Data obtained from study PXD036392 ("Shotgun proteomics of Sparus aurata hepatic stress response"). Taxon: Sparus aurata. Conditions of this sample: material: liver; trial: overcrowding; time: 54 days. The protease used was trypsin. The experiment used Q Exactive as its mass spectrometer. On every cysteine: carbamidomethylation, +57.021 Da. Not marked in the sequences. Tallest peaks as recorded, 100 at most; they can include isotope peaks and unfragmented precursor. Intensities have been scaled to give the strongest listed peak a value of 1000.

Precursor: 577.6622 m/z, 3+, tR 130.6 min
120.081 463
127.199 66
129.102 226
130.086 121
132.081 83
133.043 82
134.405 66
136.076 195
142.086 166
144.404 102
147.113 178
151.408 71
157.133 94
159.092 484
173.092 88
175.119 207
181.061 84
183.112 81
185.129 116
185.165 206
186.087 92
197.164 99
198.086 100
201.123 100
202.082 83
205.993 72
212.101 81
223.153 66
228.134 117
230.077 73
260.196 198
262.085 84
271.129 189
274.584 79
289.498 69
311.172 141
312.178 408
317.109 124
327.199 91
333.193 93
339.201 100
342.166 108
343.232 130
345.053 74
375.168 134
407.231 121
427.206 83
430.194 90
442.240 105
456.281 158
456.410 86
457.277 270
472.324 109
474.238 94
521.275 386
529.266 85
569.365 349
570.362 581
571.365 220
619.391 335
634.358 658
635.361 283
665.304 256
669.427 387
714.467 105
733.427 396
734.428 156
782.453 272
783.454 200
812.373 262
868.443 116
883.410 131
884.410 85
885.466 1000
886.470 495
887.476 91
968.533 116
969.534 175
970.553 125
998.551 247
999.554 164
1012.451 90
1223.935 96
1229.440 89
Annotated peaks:
y1 +K: 147.113
y2 +L: 260.196
y3 +M(+15.99): 407.231
y4 +N: 521.275
y5 +I: 634.358
y6 +V: 733.427
b4: 456.281
b5 +L: 569.365
b8 +SND: 885.466
b9 +L: 998.551
y1-H2O: 129.102
y1-NH3: 130.086
y3-CH4SO: 343.232
y4-CH4SO: 457.277
y5-CH4SO: 570.362
y6-CH4SO: 669.427
b3-H2O: 339.201
b8-NH3: 868.443
a9: 970.553
internal SND: 317.109
internal INM(+15.99): 375.168
internal LSND: 430.194
internal VINM(+15.99): 474.238
y5-CH4SO+i: 571.365
y5+i: 635.361
y6+i: 734.428
b8+i: 886.470
b8+2i: 887.476
b9+i: 999.554
Candidate peptides:
1. KLDVLSNDLVINM(+15.99)LK: 99%
Mods: oxidation on M13
Formula: C76H135N19O24S
Theoretical neutral mass: 1729.9648 Da
Error: -0.0 ppm
Backbone bonds with an ion: 9 of 14
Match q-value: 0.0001
From protein: Fructose-1,6-bisphosphatase 1 (fbp1b, A0A671VE97)
Location: 73-87
Species: Sparus aurata
Neutral mass: 1729.965 Da
Residues whose order the peaks leave open: K1-V4, S6-D8